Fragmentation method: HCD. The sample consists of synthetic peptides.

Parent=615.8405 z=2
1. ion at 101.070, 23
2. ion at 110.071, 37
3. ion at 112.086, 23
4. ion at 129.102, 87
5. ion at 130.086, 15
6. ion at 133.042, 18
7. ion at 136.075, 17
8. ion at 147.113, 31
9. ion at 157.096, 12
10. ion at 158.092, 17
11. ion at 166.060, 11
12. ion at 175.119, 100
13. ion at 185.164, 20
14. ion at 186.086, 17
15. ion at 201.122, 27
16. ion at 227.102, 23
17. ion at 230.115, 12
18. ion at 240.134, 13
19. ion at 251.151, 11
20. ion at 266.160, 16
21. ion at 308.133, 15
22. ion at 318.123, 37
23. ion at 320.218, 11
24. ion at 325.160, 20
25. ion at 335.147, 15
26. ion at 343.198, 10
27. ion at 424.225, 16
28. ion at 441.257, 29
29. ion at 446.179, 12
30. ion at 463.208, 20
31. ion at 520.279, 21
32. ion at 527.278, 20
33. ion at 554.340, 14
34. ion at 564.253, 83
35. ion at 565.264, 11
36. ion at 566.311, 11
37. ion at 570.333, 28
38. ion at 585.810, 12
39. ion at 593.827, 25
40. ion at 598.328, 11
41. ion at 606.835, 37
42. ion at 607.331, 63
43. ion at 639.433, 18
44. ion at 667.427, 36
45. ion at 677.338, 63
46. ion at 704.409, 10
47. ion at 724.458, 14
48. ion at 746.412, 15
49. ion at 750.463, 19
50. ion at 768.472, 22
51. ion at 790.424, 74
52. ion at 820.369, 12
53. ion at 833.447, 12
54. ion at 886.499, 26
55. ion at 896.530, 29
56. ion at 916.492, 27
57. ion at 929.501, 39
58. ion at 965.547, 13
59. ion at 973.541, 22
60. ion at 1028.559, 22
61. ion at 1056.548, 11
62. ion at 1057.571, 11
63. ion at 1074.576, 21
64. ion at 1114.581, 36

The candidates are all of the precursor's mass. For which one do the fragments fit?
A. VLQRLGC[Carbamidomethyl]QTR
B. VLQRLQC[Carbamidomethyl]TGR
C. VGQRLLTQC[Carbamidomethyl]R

VGQRLLTQC[Carbamidomethyl]R (C).

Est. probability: 99%
Peak assignments:
- y1, 175.12
- y2, 335.15
- y3, 463.21
- y4, 564.25
- y5, 677.34
- y6, 790.42
- y8, 1074.58
- y9 2+, 566.31
- b2, 157.10
- b4, 441.26
- b5, 554.34
- b6, 667.43
- b7, 768.47
- b8, 896.53
- b9, 1056.55
- y1-NH3, 158.09
- y2-NH3, 318.12
- y3-NH3, 446.18
- y7-NH3, 929.50
- y9-NH3, 1114.58
- b4-NH3, 424.23
- b7-H2O, 750.46
- a2, 129.10
- a6, 639.43
- a9, 1028.56
- prec-H2O 2+, 606.84
- prec-NH3 2+, 607.33
- internal-GQ, 186.09
- internal-TQ, 230.12
- internal-LTQ, 343.20
- Imm-Q, 101.07
- Imm-R-NH3, 112.09
- Imm-C(cam), 133.04